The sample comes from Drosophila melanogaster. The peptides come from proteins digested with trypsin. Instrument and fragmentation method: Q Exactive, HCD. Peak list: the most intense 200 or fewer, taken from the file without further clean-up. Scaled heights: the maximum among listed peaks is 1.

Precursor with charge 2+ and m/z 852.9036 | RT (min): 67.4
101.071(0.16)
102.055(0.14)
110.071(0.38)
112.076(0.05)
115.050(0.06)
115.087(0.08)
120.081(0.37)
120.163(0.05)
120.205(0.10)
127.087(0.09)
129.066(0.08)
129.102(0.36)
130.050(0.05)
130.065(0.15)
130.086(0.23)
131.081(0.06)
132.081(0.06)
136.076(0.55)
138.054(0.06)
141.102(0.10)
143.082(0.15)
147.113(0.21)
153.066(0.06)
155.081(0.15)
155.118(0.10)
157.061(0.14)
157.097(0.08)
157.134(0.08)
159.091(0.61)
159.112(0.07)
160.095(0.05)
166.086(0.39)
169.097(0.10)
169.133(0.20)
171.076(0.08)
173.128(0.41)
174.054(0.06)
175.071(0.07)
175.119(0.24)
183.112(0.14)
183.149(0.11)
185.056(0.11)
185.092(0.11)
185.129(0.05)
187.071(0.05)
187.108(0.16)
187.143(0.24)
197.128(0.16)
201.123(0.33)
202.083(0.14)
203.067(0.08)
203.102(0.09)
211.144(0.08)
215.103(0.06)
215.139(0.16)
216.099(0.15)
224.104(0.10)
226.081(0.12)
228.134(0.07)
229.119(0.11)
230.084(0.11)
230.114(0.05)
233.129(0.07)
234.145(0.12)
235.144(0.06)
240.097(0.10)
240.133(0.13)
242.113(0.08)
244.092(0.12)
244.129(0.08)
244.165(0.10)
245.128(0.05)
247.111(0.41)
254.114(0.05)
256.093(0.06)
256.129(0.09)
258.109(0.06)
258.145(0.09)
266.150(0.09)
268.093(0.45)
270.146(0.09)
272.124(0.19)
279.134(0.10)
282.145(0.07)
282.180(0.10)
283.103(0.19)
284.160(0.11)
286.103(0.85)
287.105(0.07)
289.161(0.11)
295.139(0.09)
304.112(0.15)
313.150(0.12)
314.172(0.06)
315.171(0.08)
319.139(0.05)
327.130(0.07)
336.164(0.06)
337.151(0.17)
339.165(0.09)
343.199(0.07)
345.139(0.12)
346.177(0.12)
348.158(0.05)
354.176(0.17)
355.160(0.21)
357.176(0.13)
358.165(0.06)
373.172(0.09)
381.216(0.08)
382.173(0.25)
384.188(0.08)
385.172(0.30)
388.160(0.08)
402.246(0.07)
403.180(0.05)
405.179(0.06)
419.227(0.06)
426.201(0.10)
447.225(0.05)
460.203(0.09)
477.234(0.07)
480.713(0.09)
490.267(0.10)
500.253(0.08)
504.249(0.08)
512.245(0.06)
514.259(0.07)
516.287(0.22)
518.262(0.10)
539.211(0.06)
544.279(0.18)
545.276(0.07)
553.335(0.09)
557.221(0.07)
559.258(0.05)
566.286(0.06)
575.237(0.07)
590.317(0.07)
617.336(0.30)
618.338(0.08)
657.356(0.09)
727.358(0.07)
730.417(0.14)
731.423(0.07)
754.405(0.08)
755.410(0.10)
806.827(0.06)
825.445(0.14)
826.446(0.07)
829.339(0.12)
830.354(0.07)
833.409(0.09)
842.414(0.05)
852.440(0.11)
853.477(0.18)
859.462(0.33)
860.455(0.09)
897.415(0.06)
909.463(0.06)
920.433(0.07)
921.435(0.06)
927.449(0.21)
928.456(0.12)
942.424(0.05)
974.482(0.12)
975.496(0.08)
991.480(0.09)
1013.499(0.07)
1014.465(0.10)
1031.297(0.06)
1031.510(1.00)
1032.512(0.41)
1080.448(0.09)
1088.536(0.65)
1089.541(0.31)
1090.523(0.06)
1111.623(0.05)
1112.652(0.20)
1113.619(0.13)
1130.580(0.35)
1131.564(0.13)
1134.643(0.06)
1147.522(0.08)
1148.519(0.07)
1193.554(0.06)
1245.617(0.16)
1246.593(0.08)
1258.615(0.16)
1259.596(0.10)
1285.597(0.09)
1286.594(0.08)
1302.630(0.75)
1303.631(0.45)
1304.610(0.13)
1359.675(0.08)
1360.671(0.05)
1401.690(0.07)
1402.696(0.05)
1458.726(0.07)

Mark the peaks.
  102.055 immonium E
  175.071 a2
  175.119 y1
  185.056 b2-H2O
  203.067 b2
  240.133 internal TVG-H2O
  258.145 internal TVG
  272.124 internal VGD
  286.103 b3-H2O
  287.105 b3-H2O M+1
  289.161 y2
  304.112 b3
  373.172 internal TVGD
  385.172 b4-H2O
  402.246 y3
  403.180 b4
  460.203 b5
  516.287 y4
  557.221 b6-H2O
  575.237 b6
  617.336 y5
  618.338 y5 M+1
  730.417 y6
  731.423 y6 M+1
  859.462 y7
  974.482 y8
  1013.499 y9-H2O
  1031.510 y9
  1032.512 y9 M+1
  1130.580 y10
  1245.617 y11
  1285.597 y12-NH3
  1286.594 y12-NH3 M+1
  1302.630 y12
  1303.631 y12 M+1
  1401.690 y13
  1402.696 y13 M+1

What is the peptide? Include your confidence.
DSTVGDVGDELTNLNR
Assignment confidence: confident

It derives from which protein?
R2D2 (r2d2, Q2Q0L0), residues 79 to 94.

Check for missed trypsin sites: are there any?
None.

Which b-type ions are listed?
b2, b3, b4, b5 and b6.